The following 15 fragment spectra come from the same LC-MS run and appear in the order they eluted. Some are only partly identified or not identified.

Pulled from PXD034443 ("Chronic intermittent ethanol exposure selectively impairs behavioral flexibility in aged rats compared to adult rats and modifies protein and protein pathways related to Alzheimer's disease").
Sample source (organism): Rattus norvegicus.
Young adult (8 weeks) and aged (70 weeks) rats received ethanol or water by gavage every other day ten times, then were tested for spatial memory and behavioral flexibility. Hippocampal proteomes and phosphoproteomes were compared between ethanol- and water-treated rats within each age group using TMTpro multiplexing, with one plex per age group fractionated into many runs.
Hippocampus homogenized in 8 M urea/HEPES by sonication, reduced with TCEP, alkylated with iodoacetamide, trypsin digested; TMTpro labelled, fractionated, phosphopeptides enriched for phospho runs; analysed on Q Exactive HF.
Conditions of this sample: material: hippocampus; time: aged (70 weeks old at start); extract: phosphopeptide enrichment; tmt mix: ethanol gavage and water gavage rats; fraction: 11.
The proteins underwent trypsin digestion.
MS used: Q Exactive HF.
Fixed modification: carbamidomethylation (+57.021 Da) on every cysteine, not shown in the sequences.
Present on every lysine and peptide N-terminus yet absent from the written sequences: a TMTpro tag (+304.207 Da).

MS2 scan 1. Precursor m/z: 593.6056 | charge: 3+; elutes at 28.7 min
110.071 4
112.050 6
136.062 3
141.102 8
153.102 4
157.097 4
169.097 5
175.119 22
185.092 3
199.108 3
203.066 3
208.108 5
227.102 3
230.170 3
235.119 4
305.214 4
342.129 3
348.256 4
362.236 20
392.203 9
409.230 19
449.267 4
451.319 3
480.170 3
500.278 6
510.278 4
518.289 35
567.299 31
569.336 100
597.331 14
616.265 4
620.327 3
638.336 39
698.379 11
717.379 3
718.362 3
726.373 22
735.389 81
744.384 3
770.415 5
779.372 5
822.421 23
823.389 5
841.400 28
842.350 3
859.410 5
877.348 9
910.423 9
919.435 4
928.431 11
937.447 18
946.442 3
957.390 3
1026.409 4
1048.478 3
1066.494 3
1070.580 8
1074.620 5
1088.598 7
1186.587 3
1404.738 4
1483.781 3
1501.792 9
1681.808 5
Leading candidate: GSS(ph)PEDSPAGTPHR
Estimated probability: 98%
Chemical formula: C64[13C]7H113N20[15N]2O29P
Precursor mass error: -0.4 ppm
Explained intensity: 56%
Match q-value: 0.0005
What each peak is: 110.071 (H immonium), 141.102 (int(PA-CO)), 157.097 (int(SP-CO)), 169.097 (int(PA)), 175.119 (y1+), 185.092 (int(SP)), 199.108 (int(TP)), 203.066 (int(DS)), 227.102 (int(PE)), 235.119 (int(PH)), 305.214 (cleaved tag), 342.129 (int(PED)), 362.236 (b1+), 392.203 (y3-NH3+), 409.230 (y3+), 449.267 (b2+), 510.278 (y4+), 518.289 (b3-H3PO4+), 567.299 (y5+), 616.265 (b3+), 620.327 (y6-H2O+), 638.336 (y6+), 717.379 (y7-H2O+), 718.362 (y7-NH3+), 735.389 (y7+), 744.384 (b5-H3PO4+), 822.421 (y8+), 859.410 (b6-H3PO4+), 919.435 (y9-H2O+), 937.447 (y9+), 946.442 (b7-H3PO4+), 957.390 (b6+), 1026.409 (b7-H2O+), 1048.478 (y10-H2O+), 1066.494 (y10+)

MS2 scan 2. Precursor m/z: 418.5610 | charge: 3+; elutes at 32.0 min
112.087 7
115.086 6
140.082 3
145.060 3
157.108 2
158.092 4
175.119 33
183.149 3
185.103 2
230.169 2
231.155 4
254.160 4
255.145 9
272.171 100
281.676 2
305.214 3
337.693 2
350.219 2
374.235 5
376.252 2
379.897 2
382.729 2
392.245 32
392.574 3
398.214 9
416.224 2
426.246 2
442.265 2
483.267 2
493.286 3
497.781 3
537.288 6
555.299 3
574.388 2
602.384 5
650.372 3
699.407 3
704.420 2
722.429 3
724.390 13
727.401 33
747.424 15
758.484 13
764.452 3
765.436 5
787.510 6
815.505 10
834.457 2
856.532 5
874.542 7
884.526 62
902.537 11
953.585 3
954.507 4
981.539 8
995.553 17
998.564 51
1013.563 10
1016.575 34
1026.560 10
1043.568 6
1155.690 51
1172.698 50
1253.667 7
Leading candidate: SPIRGS(ph)PR
Estimated probability: 99%
Chemical formula: C44[13C]7H90N15[15N]2O17P
Precursor mass error: -0.2 ppm
Explained intensity: 44%
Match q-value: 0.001
What each peak is: 112.087 (R-NH3 immonium), 157.108 (y1-H2O+), 158.092 (y1-NH3+), 175.119 (y1+), 254.160 (y2-H2O+), 255.145 (y2-NH3+), 272.171 (y2+), 305.214 (cleaved tag), 382.729 (y7-H3PO4++), 392.245 (b1+), 398.214 (y4-H3PO4+), 574.388 (a3+), 602.384 (b3+), 758.484 (b4+), 764.452 (y7-H3PO4+), 787.510 (a5+), 815.505 (b5+), 884.526 (b6-H3PO4+), 1253.667 (precursor+)

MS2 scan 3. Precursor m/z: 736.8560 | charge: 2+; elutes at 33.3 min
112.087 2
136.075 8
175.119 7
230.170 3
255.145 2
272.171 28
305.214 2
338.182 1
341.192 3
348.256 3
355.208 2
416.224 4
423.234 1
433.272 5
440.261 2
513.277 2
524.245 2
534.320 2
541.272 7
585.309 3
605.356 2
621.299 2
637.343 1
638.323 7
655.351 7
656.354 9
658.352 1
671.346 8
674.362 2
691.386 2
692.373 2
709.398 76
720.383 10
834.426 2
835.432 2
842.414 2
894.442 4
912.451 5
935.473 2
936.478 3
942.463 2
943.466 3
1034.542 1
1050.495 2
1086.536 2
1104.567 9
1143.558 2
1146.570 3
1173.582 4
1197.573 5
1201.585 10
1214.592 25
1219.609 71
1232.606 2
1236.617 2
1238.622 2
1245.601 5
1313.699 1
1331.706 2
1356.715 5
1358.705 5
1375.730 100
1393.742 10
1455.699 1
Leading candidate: QTADNTVS(ph)PR
Estimated probability: 90%
Chemical formula: C51[13C]7H99N16[15N]2O24P
Precursor mass error: -1.2 ppm
Explained intensity: 16%
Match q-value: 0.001
What each peak is: 112.087 (R-NH3 immonium), 175.119 (y1+), 255.145 (y2-NH3+), 272.171 (y2+), 305.214 (cleaved tag), 341.192 (y3-H3PO4+), 433.272 (b1+), 440.261 (y4-H3PO4+), 534.320 (b2+), 605.356 (b3+), 655.351 (y6-H3PO4+), 720.383 (b4+), 834.426 (b5+), 935.473 (b6+), 936.478 (b6+ iso1), 942.463 (y9-H3PO4+), 1034.542 (b7+)

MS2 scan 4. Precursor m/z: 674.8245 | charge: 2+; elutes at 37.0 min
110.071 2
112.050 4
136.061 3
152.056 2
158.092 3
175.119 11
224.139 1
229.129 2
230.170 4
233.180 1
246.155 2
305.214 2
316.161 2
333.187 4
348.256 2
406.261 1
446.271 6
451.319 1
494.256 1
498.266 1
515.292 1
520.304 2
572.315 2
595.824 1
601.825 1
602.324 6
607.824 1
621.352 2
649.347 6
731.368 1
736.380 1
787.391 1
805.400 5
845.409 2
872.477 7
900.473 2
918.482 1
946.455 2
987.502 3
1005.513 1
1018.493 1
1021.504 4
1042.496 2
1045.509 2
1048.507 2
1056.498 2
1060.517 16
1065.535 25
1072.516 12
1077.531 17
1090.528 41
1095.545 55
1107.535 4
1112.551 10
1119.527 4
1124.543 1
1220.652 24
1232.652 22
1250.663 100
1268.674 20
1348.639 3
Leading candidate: TNESS(ph)LSAR
Estimated probability: 90%
Chemical formula: C45[13C]7H91N14[15N]2O23P
Precursor mass error: -0.9 ppm
Explained intensity: 14%
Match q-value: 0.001
What each peak is: 158.092 (y1-NH3+), 175.119 (y1+), 229.129 (y2-NH3+), 246.155 (y2+), 305.214 (cleaved tag), 316.161 (y3-NH3+), 333.187 (y3+), 406.261 (b1+), 446.271 (y4+), 515.292 (y5-H3PO4+), 520.304 (b2+), 602.324 (y6-H3PO4+), 621.352 (a3+), 649.347 (b3+), 731.368 (y7-H3PO4+), 736.380 (b4+), 805.400 (b5-H3PO4+), 845.409 (y8-H3PO4+), 918.482 (b6-H3PO4+), 1005.513 (b7-H3PO4+), 1348.639 (precursor+)

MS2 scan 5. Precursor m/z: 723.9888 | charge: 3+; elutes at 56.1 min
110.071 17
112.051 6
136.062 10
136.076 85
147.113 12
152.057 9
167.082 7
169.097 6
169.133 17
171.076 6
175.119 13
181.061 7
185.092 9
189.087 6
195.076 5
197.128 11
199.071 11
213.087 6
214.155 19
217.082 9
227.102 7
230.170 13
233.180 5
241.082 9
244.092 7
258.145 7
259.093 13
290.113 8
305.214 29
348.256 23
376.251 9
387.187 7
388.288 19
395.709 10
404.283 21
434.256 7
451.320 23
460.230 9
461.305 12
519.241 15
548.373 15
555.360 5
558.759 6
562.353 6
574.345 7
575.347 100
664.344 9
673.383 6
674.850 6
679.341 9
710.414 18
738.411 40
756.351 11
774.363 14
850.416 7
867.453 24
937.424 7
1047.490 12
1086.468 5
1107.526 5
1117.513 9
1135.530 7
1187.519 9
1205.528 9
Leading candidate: AMGDEESGDSDGS(ph)PK
Estimated probability: 60%
Could also be: AMGDEES(ph)GDSDGSPK (15%); AMGDEESGDS(ph)DGSPK (15%)
What each peak is (top candidate): 305.214 (cleaved tag), 348.256 (a1+), 376.251 (b1+), 451.320 (y1+), 548.373 (y2+), 679.341 (b4+), 937.424 (b6+)

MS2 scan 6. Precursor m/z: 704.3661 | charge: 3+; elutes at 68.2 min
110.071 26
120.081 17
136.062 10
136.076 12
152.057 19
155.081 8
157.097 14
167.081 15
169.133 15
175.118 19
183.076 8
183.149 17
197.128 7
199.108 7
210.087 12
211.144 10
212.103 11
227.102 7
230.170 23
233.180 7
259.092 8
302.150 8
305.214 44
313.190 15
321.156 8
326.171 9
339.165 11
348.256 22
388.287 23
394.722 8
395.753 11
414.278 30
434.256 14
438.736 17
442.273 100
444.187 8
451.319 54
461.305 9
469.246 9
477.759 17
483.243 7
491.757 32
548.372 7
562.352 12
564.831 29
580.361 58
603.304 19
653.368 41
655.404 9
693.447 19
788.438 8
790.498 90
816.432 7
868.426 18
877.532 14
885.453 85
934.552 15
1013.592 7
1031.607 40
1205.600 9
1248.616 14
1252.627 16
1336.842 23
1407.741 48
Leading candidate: HPNYS(ph)PPGSPIEK
Estimated probability: 99%
Chemical formula: C80[13C]14H146N19[15N]4O29P
Precursor mass error: +0.9 ppm
Explained intensity: 60%
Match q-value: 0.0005
What each peak is: 110.071 (H immonium), 136.076 (Y immonium), 155.081 (int(PG)), 183.149 (int(PI-CO)), 211.144 (int(PI)), 212.103 (int(PN)), 305.214 (cleaved tag), 339.165 (int(PPGS)), 395.753 (y4++), 414.278 (a1+), 442.273 (b1+), 451.319 (y1+), 491.757 (b6-H3PO4++), 562.352 (y2-H2O+), 564.831 (y8++), 580.361 (y2+), 653.368 (b3+), 693.447 (y3+), 788.438 (a4+), 790.498 (y4+), 816.432 (b4+), 877.532 (y5+), 885.453 (b5-H3PO4+), 934.552 (y6+), 1013.592 (y7-H2O+), 1031.607 (y7+)

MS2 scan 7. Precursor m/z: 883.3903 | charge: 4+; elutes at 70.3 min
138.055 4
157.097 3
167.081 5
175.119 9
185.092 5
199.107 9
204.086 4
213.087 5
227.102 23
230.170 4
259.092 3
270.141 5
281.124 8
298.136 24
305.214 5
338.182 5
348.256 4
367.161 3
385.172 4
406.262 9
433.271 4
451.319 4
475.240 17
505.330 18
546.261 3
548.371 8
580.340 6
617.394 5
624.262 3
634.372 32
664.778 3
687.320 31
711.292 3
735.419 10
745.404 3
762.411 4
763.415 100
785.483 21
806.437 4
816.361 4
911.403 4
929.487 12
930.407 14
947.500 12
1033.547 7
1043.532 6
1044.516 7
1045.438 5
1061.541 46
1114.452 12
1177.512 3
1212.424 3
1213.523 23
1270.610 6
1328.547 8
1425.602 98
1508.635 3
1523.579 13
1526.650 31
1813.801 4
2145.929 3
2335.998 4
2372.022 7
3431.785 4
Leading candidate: TVEEPSNPEASSSTSVTPDVS(ph)DNEPDHYR
Estimated probability: 99%
Chemical formula: C137[13C]7H222N37[15N]2O62P
Precursor mass error: -0.3 ppm
Explained intensity: 82%
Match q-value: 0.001
What each peak is: 157.097 (int(PS-CO)), 167.081 (int(PS-H2O)), 175.119 (y1+), 185.092 (int(PS)), 199.107 (int(TP)), 213.087 (int(PD)), 227.102 (int(EP)), 259.092 (int(EE)), 305.214 (cleaved tag), 338.182 (y2+), 385.172 (int(PEAS)), 406.262 (b1+), 475.240 (y3+), 505.330 (b2+), 634.372 (b3+), 664.778 (y11-H3PO4++), 687.320 (y5+), 735.419 (a4+), 745.404 (b4-H2O+), 763.415 (b4+), 816.361 (y6+), 929.487 (b6-H2O+), 930.407 (y7+), 947.500 (b6+), 1033.547 (a7+), 1043.532 (b7-H2O+), 1044.516 (b7-NH3+), 1045.438 (y8+), 1061.541 (b7+), 1114.452 (y9-H3PO4+), 1177.512 (precursor+++), 1212.424 (y9+), 1213.523 (y10-H3PO4+), 1270.610 (b9-NH3+), 1328.547 (y11-H3PO4+), 1425.602 (y12-H3PO4+), 1523.579 (y12+), 1526.650 (y13-H3PO4+), 1813.801 (y16-H3PO4+), 2145.929 (y20-H3PO4+), 2372.022 (y22-H3PO4+)

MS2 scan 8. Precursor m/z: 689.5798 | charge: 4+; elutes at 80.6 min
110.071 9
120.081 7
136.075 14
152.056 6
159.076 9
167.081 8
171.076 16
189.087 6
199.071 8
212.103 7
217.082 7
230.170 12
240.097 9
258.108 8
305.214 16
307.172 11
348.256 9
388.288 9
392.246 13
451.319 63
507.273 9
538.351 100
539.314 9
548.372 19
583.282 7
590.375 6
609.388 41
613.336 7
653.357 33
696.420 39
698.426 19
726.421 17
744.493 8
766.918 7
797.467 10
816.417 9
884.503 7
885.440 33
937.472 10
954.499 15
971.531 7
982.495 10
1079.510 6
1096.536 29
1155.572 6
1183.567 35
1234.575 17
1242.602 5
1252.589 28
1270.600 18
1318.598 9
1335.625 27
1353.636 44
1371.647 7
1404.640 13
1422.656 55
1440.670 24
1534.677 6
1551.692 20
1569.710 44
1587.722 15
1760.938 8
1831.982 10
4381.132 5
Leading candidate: SFNYS(ph)PNSSTSEVSSTSASK
Estimated probability: 98%
Chemical formula: C101[13C]14H182N25[15N]4O46P
Precursor mass error: +0.7 ppm
Explained intensity: 53%
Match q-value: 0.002
What each peak is: 120.081 (F immonium), 136.075 (Y immonium), 159.076 (int(SA)), 171.076 (int(ST-H2O)), 189.087 (int(ST)), 199.071 (int(SE-H2O)), 212.103 (int(PN)), 217.082 (int(SE)), 305.214 (cleaved tag), 392.246 (b1+), 451.319 (y1+), 538.351 (y2+), 539.314 (b2+), 609.388 (y3+), 653.357 (b3+), 696.420 (y4+), 797.467 (y5+), 816.417 (b4+), 884.503 (y6+), 885.440 (b5-H3PO4+), 954.499 (y7-NH3+), 971.531 (y7+), 982.495 (b6-H3PO4+), 1096.536 (b7-H3PO4+), 1183.567 (b8-H3PO4+), 1270.600 (b9-H3PO4+), 1371.647 (b10-H3PO4+), 1587.722 (b12-H3PO4+)

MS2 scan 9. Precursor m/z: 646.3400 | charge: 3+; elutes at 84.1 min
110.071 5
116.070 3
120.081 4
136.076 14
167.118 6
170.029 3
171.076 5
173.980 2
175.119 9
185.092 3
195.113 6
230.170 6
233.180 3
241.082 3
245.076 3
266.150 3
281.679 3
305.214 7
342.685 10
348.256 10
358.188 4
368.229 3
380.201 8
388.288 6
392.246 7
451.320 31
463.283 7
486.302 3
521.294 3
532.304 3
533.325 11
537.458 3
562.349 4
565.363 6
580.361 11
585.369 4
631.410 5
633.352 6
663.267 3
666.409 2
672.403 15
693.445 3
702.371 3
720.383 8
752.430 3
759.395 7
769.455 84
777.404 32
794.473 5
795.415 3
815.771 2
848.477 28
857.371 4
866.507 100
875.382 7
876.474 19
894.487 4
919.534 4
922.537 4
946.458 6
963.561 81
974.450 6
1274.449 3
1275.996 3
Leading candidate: SAS(ph)TSGVPPPSVTPLR
Estimated probability: 70%
Could also be: SAST(ph)SGVPPPSVTPLR (20%); SASTS(ph)GVPPPSVTPLR (5%)
What each peak is (top candidate): 167.118 (int(PP-CO)), 175.119 (y1+), 185.092 (int(PS)), 195.113 (int(PP)), 305.214 (cleaved tag), 368.229 (y3-NH3+), 392.246 (b1+), 463.283 (b2+), 486.302 (y4+), 532.304 (b3-H3PO4+), 585.369 (y5+), 633.352 (b4-H3PO4+), 672.403 (y6+), 720.383 (b5-H3PO4+), 752.430 (y7-NH3+), 769.455 (y7+), 777.404 (b6-H3PO4+), 857.371 (b6-H2O+), 866.507 (y8+), 875.382 (b6+), 876.474 (b7-H3PO4+), 946.458 (a7+), 963.561 (y9+), 974.450 (b7+)

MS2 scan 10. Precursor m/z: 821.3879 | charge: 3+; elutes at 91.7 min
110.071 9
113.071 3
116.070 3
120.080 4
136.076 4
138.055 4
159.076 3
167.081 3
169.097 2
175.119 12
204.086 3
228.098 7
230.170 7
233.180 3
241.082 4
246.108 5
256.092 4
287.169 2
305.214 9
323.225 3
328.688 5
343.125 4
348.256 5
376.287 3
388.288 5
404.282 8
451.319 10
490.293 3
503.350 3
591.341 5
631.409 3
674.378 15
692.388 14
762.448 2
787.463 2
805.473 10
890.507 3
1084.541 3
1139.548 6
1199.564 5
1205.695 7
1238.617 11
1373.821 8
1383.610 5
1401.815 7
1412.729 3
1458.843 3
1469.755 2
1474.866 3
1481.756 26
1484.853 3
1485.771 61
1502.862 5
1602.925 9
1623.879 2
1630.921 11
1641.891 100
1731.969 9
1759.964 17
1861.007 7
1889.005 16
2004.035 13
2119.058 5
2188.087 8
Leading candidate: GQTTLPFRPVTQEEDDS(ph)AS
Estimated probability: 95%
Could also be: GQTTLPFRPVTQEEDDSAS(ph) (5%)
Chemical formula: C95[13C]7H162N25[15N]2O41P
Precursor mass error: +3.4 ppm
Explained intensity: 36%
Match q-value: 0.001
What each peak is (top candidate): 120.080 (F immonium), 159.076 (y2-H2O+), 246.108 (y3-H3PO4+), 305.214 (cleaved tag), 490.293 (b2+), 591.341 (b3+), 674.378 (b4-H2O+), 692.388 (b4+), 787.463 (b5-H2O+), 805.473 (b5+), 1205.695 (b8+), 1373.821 (a10+), 1401.815 (b10+), 1474.866 (a11+), 1484.853 (b11-H2O+), 1502.862 (b11+), 1602.925 (a12+), 1630.921 (b12+), 1731.969 (a13+), 1759.964 (b13+), 1861.007 (a14+), 1889.005 (b14+), 2004.035 (b15+), 2119.058 (b16+), 2188.087 (b17-H3PO4+)

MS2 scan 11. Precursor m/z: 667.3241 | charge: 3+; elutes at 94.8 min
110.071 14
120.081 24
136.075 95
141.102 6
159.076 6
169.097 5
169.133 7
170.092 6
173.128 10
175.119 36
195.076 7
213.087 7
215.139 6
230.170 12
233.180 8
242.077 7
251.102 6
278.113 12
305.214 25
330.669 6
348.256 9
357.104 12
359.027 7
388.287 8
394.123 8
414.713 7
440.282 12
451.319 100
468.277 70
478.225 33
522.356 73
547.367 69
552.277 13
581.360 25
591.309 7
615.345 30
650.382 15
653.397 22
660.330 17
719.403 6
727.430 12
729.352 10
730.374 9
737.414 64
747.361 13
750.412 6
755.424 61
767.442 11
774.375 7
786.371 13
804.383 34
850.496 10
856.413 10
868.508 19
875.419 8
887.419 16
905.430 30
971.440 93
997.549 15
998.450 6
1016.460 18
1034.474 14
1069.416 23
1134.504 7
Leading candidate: YLSSLETGSS(ph)LSTDR
Estimated probability: 95%
Chemical formula: C75[13C]7H136N19[15N]2O34P
Precursor mass error: +1.6 ppm
Explained intensity: 46%
What each peak is: 136.075 (Y immonium), 159.076 (int(TG)), 175.119 (y1+), 305.214 (cleaved tag), 330.669 (y6-H3PO4++), 440.282 (a1+), 468.277 (b1+), 478.225 (y4+), 581.360 (b2+), 591.309 (y5+), 650.382 (b3-H2O+), 660.330 (y6-H3PO4+), 727.430 (a4+), 737.414 (b4-H2O+), 747.361 (y7-H3PO4+), 755.424 (b4+), 804.383 (y8-H3PO4+), 850.496 (b5-H2O+), 868.508 (b5+), 905.430 (y9-H3PO4+), 997.549 (b6+), 1034.474 (y10-H3PO4+)

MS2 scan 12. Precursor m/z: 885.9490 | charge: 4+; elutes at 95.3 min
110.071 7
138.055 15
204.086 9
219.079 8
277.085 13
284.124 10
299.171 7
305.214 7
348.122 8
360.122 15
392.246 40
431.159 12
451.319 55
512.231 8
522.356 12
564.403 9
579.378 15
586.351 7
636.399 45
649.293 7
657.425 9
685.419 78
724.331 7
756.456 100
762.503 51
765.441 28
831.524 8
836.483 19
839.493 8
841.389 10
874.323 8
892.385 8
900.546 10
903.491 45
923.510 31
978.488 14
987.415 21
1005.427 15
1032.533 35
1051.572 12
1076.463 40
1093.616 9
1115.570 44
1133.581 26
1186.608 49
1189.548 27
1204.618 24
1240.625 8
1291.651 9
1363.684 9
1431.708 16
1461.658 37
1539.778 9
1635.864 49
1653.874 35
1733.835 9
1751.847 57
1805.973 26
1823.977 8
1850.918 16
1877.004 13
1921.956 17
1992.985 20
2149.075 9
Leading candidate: SPPVAM(ox)ETASTGVAAVPDALDHSSS(ph)PTLK
Estimated probability: 85%
Could also be: SPPVAM(ox)ETASTGVAAVPDALDHS(ph)SSPTLK (5%); SPPVAM(ox)ETASTGVAAVPDALDHSS(ph)SPTLK (5%)
Chemical formula: C137[13C]14H249N34[15N]4O54PS
Precursor mass error: -1.3 ppm
Explained intensity: 63%
What each peak is (top candidate): 110.071 (H immonium), 219.079 (int(AM(ox))), 277.085 (int(M(ox)E)), 284.124 (int(PDA)), 299.171 (int(GVAA)), 305.214 (cleaved tag), 348.122 (int(AM(ox)E)), 392.246 (b1+), 451.319 (y1+), 512.231 (int(PDALD)), 564.403 (y2+), 586.351 (b3+), 649.293 (int(PDALDH)), 657.425 (a4+), 685.419 (b4+), 756.456 (b5+), 762.503 (y4+), 831.524 (y5-H3PO4+), 839.493 (b6-CH4SO+), 903.491 (b6+), 1032.533 (b7+), 1115.570 (b8-H2O+), 1133.581 (b8+), 1186.608 (b9-H2O+), 1204.618 (b9+), 1240.625 (y8+), 1291.651 (b10+), 1431.708 (b12-H2O+), 1539.778 (y11+), 1653.874 (y13-H3PO4+), 1733.835 (y13-H2O+), 1751.847 (y13+), 1823.977 (y15-H3PO4+), 1850.918 (y14+), 1921.956 (y15+), 1992.985 (y16+), 2149.075 (y18+)

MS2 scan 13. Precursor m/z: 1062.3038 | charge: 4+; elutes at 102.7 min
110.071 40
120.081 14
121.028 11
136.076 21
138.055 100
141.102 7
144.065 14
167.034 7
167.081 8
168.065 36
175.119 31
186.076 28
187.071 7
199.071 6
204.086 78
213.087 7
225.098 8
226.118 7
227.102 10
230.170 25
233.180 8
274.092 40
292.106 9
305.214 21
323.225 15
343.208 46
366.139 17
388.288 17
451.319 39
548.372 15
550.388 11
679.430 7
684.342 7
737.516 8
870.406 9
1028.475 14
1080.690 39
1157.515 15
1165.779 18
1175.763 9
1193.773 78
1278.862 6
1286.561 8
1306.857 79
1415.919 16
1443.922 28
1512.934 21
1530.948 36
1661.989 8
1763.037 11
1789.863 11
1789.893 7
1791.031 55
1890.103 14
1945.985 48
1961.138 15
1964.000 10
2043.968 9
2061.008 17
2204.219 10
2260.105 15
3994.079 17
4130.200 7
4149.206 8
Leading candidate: KLETLLHSMEVAQNGVAKEEGTGESAGGS(ph)PAR
Estimated probability: 80%
Could also be: KLETLLHSMEVAQNGVAKEEGTGES(ph)AGGSPAR (20%)
What each peak is (top candidate): 110.071 (H immonium), 175.119 (y1+), 187.071 (int(EG)), 225.098 (int(HS)), 305.214 (cleaved tag), 343.208 (y3+), 684.342 (y8-H3PO4+), 737.516 (b1+), 870.406 (y10-H3PO4+), 1028.475 (y12-H3PO4+), 1080.690 (b4+), 1157.515 (y13-H3PO4+), 1165.779 (a5+), 1175.763 (b5-H2O+), 1193.773 (b5+), 1278.862 (a6+), 1286.561 (y14-H3PO4+), 1306.857 (b6+), 1415.919 (a7+), 1443.922 (b7+), 1512.934 (b8-H2O+), 1530.948 (b8+), 1661.989 (b9+), 1763.037 (a10+), 1789.893 (y16-H3PO4+), 1791.031 (b10+), 1890.103 (b11+), 1945.985 (y18-H3PO4+), 1961.138 (b12+), 2043.968 (y18+)

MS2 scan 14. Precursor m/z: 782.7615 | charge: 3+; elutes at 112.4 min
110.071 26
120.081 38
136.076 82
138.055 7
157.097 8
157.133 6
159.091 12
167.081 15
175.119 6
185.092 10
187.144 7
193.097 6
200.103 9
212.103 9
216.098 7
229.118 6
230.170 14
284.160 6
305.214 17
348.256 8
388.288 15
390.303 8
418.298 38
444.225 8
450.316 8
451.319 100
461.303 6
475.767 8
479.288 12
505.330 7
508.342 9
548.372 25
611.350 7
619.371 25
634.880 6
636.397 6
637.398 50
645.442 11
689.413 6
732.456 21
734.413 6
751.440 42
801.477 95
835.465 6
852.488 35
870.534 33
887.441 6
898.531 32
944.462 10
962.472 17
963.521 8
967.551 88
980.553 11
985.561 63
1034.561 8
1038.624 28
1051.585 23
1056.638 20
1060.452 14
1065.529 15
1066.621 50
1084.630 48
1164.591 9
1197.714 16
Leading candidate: LSNLS(ph)PSVIAQTNWK
Estimated probability: 99%
Chemical formula: C90[13C]14H171N22[15N]4O32P
Precursor mass error: -0.6 ppm
Explained intensity: 55%
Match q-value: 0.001
What each peak is: 157.097 (int(PS-CO)), 159.091 (W immonium), 167.081 (int(PS-H2O)), 185.092 (int(PS)), 200.103 (int(AQ)), 216.098 (int(TN)), 284.160 (int(PSV)), 305.214 (cleaved tag), 390.303 (a1+), 418.298 (b1+), 451.319 (y1+), 505.330 (b2+), 619.371 (b3+), 637.398 (y2+), 732.456 (b4+), 734.413 (y3-NH3+), 751.440 (y3+), 801.477 (b5-H3PO4+), 835.465 (y4-NH3+), 852.488 (y4+), 898.531 (b6-H3PO4+), 963.521 (y5-NH3+), 980.553 (y5+), 985.561 (b7-H3PO4+), 1034.561 (y6-NH3+), 1051.585 (y6+), 1065.529 (b7-H2O+), 1084.630 (b8-H3PO4+), 1164.591 (b8-H2O+), 1197.714 (b9-H3PO4+)

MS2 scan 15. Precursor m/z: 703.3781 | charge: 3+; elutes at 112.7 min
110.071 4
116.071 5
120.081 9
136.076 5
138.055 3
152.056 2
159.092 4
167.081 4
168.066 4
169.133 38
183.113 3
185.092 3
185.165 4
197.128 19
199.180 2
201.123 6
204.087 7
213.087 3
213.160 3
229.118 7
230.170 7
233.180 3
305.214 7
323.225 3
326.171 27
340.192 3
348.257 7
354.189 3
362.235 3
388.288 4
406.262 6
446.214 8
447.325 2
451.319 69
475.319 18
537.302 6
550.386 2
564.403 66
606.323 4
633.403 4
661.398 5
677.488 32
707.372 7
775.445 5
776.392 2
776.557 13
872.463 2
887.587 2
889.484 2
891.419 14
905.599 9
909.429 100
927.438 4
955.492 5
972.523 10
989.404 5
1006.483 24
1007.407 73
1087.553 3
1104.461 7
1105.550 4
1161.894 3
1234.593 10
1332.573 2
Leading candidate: TMS(ph)TSDPVEVLIK
Estimated probability: 80%
Could also be: TMST(ph)SDPVEVLIK (15%)
What each peak is (top candidate): 169.133 (int(PV-CO)), 185.092 (int(DP-CO)), 185.165 (int(VL-CO)), 197.128 (int(PV)), 201.123 (int(VE-CO)), 213.087 (int(DP)), 213.160 (int(VL)), 229.118 (int(VE)), 305.214 (cleaved tag), 326.171 (int(PVE)), 406.262 (b1+), 451.319 (y1+), 537.302 (b2+), 564.403 (y2+), 606.323 (b3-H3PO4+), 677.488 (y3+), 707.372 (b4-H3PO4+), 776.557 (y4+), 887.587 (y5-H2O+), 905.599 (y5+), 909.429 (b6-H3PO4+), 989.404 (b6-H2O+), 1006.483 (b7-H3PO4+), 1007.407 (b6+), 1104.461 (b7+), 1105.550 (b8-H3PO4+), 1234.593 (b9-H3PO4+), 1332.573 (b9+)